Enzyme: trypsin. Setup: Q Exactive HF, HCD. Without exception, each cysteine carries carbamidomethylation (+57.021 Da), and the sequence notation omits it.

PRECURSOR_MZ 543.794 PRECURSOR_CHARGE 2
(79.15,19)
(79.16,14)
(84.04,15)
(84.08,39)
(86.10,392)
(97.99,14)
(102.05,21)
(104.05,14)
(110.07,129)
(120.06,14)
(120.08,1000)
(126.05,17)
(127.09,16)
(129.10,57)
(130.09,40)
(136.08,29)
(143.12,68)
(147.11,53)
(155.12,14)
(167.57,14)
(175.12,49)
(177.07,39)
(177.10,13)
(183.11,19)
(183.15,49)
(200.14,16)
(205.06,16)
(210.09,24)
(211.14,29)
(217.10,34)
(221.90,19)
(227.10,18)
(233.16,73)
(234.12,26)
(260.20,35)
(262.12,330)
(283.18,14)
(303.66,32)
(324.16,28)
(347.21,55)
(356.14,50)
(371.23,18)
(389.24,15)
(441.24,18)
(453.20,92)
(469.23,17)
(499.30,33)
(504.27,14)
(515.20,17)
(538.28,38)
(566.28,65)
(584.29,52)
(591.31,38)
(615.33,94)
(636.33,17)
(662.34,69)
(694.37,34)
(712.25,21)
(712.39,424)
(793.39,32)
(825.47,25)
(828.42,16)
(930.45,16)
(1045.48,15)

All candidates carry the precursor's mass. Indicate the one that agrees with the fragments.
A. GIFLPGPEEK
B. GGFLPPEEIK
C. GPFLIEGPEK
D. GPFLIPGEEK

Candidate B, GGFLPPEEIK.

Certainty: 99%
What each peak is: F immonium (120.08), y(6) (712.39), L/I immonium (86.10), b(3) (262.12), y(5) (615.33), int. PPEE (453.20), int. PPEEI (566.28), y(1)-H2O (129.10), y(1) (147.11), int. LP-CO (183.15), y(1)-NH3 (130.09), K-NH3 immonium (84.08), y(2) (260.20), y(6)-H2O (694.37), int. LP (211.14), int. PPE (324.16), a(3) (234.12), y(7) (825.47), E immonium (102.05), y(3)-H2O (371.23), int. PE (227.10), int. PEEI (469.23), y(3) (389.24), E-H2O immonium (84.04)
Another precursor seems to contribute: M[Oxidation]GPLGLDHMASSIER (3+, m/z 543.93): y(1) (175.12), b(2) (205.06), y(5) (591.31), y(6) (662.34), y(7) (793.39), y(8) (930.45)